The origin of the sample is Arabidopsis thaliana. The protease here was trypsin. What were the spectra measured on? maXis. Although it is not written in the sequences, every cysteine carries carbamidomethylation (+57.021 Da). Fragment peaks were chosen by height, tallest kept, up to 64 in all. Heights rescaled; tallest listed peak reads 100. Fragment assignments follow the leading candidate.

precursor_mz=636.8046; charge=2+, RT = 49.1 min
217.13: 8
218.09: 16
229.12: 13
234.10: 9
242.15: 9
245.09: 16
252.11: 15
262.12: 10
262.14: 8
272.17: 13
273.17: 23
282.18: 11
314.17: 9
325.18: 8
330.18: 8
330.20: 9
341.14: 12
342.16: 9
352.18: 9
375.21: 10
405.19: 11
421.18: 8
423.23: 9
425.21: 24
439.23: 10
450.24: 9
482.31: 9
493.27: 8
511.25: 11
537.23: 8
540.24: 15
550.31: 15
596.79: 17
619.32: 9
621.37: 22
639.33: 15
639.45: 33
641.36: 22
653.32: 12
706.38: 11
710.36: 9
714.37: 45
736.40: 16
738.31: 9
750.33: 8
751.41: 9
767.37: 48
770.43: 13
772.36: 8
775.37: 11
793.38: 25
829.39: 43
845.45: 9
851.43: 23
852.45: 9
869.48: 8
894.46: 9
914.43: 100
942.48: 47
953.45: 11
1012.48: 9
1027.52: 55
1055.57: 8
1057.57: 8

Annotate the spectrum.
425.21,y3 +YSR
540.24,y4 +D
653.32,y5 +I
767.37,y6 +N
914.43,y7 +F
1027.52,y8 +L
218.09,a2

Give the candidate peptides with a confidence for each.
NMLFNIDYSR
Reliability: 99%

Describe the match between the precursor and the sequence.
Compared with the calculated m/z (636.8057), the error amounts to -1.7 ppm.